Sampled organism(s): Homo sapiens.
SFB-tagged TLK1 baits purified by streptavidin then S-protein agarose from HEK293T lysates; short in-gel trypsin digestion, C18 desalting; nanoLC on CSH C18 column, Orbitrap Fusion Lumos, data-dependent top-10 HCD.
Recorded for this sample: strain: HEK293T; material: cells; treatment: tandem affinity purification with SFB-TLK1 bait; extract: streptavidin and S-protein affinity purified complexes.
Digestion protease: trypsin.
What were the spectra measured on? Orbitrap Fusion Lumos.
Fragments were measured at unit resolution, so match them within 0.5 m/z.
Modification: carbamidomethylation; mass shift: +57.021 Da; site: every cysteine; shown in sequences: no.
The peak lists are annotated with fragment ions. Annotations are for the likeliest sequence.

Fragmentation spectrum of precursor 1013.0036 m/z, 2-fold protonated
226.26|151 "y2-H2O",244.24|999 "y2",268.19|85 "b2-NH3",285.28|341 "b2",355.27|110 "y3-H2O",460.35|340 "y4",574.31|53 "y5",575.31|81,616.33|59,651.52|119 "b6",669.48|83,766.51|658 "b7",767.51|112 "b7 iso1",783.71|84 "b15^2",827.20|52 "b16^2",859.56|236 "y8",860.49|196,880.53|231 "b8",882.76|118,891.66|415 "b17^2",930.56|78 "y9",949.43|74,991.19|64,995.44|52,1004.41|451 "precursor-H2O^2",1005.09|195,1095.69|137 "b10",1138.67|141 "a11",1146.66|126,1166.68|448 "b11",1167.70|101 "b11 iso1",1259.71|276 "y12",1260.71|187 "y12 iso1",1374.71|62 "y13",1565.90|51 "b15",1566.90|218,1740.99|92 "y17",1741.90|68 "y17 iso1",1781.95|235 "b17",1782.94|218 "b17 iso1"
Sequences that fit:
1. RKPPTAN(deam)NSQAPSTNSEPK - 95%
Modifications: deamidation on N7 | Share of listed intensity explained: 84% | Backbone bonds with an ion: 10 of 18 | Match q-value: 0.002 | Measured neutral mass: 2023.993 Da | Order taken from the database: R1-K2, P3-A6, S9-Q10, P12-T14, P18-K19